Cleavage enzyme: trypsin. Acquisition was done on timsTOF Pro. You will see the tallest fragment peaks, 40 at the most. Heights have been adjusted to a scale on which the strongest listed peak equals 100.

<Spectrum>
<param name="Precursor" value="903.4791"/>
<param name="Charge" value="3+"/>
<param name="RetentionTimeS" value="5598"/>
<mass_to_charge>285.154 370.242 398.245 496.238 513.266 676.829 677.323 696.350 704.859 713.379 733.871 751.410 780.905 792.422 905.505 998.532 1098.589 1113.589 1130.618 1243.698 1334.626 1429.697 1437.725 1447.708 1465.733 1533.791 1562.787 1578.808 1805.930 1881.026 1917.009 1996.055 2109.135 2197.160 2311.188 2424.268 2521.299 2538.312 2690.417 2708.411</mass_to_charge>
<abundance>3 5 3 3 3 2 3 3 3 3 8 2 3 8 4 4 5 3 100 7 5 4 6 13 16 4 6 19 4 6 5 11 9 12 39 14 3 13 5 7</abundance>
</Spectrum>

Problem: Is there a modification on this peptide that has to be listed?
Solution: Modifications to report: none.

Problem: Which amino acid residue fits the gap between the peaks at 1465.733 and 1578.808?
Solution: The peaks are 113.075 apart, matching leucine or isoleucine (L/I) with residue mass 113.084.

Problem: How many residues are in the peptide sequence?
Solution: 25 residues long.

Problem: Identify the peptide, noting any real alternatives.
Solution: GLNLDSLDGTGHATLIPQLFEQLQK
ID confidence: 0.99

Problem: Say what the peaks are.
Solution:
- y6, 792.422
- y7, 905.505
- y9, 1130.618
- y10, 1243.698
- y17, 1881.026
- y18, 1996.055
- y18++, 998.532
- y19, 2109.135
- y20++, 1098.589
- y21, 2311.188
- y22, 2424.268
- y23, 2538.312
- b3, 285.154
- b4, 398.245
- b5, 513.266
- b7, 713.379
- b14++, 676.829
- b15, 1465.733
- b16, 1578.808
- b19, 1917.009
- y3-H2O, 370.242
- y9-NH3, 1113.589
- y23-NH3, 2521.299
- b5-NH3, 496.238
- b7-NH3, 696.350
- b14-H2O, 1334.626
- b15-H2O, 1447.708
- b16-H2O++, 780.905
- a15, 1437.725
- precursor, 2708.411

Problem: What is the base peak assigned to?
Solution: Ion: y9. m/z: 1130.618. Corresponds to the last 9 residues (PQLFEQLQK), charge 1+.

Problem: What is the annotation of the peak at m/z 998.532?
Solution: m/z 998.532 is labelled y18++, which refers to the last 18 residues (DGTGHATLIPQLFEQLQK), charge 2+.

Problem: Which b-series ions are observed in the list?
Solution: b3, b4, b5, b7, b14, b15, b16 and b19.

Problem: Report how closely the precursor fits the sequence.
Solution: By calculation the m/z is 903.4800, which means an error of -1.0 ppm.